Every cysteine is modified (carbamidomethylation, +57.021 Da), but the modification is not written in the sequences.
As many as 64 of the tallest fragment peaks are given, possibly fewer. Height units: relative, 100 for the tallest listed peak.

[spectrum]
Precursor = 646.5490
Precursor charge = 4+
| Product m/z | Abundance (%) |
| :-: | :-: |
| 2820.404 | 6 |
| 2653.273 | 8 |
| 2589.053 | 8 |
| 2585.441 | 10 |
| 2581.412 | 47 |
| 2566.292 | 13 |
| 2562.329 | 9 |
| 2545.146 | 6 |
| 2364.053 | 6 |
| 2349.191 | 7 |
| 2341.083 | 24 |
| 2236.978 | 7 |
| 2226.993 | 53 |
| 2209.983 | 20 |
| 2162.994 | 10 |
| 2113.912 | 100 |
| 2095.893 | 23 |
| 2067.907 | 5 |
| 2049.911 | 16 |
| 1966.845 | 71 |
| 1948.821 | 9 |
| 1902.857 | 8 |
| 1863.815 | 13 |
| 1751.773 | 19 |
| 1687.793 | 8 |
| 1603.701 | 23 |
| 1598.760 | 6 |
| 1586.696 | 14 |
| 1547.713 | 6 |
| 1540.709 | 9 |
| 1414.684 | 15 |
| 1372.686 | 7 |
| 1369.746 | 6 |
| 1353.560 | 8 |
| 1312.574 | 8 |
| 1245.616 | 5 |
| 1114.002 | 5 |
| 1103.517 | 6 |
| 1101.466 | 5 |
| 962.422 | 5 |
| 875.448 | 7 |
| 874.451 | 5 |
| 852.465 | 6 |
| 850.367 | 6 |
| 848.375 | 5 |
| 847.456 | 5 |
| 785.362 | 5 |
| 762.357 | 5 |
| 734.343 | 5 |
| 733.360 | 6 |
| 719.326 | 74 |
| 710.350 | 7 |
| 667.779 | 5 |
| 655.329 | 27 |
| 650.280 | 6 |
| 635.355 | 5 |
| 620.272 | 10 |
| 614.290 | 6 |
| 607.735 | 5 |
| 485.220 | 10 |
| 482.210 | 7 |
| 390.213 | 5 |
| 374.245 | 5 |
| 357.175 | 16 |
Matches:
* NEILFSEFHINYNNEPHM[Oxidation]YR, confident, 99%
Mods: oxidation on M18
Intensity explained: 55%
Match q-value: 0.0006
From protein: Probable tRNA(His) guanylyltransferase (Thg1l, Q9CY52)
Position in protein: 217-236
Species: Mus musculus
Order not fixed by the main ion series: N1-I3, S6-F8, H9-I10, N11-N14, P16-H17, M18-R20
Ion assignments:
485.220 → y3
719.326 → y5
848.375 → y6
1353.560 → y10
1603.701 → y12
1966.845 → y15
2113.912 → y16
2226.993 → y17
1114.002 → y17^2
357.175 → b3
655.329 → y5-CH4SO
1902.857 → y15-CH4SO
1948.821 → y15-H2O
2049.911 → y16-CH4SO
2095.893 → y16-H2O
2162.994 → y17-CH4SO
2209.983 → y17-NH3
374.245 → ILF internal

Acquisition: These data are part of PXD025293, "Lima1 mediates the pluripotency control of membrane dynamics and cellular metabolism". Species sampled: Mus musculus. Recorded for this sample: treatment: proximity-dependent biotinylation of Lima1 interactors; extract: anti-biotin antibody enrichment of biotinylated peptides. Digested with trypsin. The peptides were measured on timsTOF Pro. The peak lists were processed by MaxQuant, which moves fragments of known charge to their 1+ m/z.